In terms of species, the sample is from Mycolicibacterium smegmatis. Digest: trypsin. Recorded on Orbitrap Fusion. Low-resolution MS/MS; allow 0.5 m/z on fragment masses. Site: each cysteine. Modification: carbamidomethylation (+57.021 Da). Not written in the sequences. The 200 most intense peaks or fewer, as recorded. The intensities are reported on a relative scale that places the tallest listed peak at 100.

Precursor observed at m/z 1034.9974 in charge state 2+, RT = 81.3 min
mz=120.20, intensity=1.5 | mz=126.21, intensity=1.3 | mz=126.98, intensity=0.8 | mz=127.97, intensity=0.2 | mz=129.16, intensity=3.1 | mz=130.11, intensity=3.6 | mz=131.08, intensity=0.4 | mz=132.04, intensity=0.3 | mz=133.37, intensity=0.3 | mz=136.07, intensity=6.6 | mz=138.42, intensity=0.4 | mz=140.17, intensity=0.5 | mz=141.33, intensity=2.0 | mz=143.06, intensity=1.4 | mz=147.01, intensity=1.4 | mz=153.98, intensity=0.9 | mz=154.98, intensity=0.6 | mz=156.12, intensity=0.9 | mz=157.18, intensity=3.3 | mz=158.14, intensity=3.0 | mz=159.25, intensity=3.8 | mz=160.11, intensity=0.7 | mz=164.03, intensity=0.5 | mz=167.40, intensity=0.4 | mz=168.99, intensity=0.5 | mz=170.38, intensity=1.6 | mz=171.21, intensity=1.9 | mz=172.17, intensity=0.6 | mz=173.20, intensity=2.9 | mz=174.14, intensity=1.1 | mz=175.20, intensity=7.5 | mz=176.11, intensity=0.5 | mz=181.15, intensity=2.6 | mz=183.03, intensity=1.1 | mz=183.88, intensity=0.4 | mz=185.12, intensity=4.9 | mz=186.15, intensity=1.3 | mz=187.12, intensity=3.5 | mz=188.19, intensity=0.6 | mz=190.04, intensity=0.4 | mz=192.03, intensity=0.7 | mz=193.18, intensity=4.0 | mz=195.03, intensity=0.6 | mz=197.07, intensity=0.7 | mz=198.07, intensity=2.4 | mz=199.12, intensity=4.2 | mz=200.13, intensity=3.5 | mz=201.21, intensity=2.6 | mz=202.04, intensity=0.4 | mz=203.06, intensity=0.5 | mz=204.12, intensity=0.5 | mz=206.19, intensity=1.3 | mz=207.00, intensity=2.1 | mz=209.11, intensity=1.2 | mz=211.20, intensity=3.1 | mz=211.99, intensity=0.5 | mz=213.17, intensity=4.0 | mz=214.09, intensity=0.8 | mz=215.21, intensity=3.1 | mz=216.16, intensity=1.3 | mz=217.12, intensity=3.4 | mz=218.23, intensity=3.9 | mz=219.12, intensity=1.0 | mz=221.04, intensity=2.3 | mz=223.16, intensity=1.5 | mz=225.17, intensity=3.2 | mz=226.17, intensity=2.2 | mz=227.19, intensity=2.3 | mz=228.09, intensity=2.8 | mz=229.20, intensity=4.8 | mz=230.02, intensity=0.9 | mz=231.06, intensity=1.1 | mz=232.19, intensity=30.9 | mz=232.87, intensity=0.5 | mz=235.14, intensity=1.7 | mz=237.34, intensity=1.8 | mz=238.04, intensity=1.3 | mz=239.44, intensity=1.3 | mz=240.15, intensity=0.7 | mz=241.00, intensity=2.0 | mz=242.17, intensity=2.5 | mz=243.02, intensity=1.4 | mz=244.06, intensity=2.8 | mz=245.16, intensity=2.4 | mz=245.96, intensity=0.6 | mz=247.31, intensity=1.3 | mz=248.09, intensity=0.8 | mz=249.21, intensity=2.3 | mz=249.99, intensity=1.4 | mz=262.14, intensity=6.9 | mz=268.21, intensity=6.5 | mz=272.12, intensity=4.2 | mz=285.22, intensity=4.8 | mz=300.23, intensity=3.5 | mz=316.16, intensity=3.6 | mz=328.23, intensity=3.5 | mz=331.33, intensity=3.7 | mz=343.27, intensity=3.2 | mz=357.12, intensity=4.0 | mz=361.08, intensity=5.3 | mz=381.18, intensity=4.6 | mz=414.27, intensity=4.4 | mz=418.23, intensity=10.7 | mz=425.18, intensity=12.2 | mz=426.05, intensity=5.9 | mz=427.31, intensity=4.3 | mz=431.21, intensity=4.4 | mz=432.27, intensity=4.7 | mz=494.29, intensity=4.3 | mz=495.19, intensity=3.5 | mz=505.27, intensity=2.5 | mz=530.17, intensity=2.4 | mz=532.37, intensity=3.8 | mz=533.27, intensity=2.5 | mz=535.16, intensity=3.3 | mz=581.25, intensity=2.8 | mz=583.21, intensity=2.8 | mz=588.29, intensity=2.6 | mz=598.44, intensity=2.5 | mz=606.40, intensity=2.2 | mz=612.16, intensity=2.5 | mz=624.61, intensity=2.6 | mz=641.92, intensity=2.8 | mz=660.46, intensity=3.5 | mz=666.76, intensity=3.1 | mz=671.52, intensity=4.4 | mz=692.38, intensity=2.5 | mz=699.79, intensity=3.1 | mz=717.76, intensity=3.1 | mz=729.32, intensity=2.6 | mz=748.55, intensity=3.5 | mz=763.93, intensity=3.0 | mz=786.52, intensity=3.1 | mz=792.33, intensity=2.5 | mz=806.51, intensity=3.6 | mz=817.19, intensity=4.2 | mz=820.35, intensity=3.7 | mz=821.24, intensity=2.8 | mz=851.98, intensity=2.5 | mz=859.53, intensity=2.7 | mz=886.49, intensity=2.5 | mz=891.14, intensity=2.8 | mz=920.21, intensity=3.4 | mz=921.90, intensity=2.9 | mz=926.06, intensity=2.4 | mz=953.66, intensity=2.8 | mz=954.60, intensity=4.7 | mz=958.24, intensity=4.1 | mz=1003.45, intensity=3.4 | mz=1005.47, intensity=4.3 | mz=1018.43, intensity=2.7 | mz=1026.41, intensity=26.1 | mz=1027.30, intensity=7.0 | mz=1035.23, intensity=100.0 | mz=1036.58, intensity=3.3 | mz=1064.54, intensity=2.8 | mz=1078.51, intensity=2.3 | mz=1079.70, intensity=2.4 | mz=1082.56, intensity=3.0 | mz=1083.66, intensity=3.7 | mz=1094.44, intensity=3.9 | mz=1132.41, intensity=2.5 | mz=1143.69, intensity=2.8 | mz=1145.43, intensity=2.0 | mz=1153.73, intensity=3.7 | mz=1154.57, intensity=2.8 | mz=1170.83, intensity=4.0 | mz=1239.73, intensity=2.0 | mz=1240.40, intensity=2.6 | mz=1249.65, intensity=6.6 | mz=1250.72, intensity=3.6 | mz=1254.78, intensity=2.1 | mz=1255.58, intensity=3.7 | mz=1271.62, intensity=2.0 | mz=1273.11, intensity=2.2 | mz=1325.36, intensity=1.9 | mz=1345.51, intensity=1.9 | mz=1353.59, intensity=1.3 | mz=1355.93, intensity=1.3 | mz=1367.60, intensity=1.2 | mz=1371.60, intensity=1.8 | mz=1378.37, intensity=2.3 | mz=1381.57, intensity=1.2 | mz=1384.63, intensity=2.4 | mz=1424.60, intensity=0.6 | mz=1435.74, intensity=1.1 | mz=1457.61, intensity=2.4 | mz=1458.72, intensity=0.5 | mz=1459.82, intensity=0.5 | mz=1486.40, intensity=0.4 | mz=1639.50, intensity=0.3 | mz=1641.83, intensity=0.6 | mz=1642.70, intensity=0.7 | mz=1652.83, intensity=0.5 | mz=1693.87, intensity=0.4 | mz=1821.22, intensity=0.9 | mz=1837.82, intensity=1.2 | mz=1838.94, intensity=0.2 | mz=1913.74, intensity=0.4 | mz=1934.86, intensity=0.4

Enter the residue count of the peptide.
Its length is 17 residues.

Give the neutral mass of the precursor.
Take the m/z, subtract 1.00728, multiply what remains by 2, and you get 2067.980 Da.

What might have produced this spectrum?
QRYWGEPFPIVYDADGR - very high

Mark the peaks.
120.20 is imm(F); 136.07 is imm(Y); 157.18 is y1-H2O; 159.25 is imm(W); 175.20 is y1; 232.19 is y2; 268.21 is b2-NH3; 285.22 is b2; 418.23 is y4; 431.21 is b3-NH3; 533.27 is y5; 606.40 is a4; 792.33 is a6; 820.35 is b6; 1005.47 is y9; 1026.41 is prec-H2O++; 1064.54 is b8; 1249.65 is y11; 1250.72 is y11 13C; 1435.74 is y13; 1837.82 is b15; 1838.94 is b15 13C

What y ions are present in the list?
y1, y2, y4, y5, y9, y11 and y13.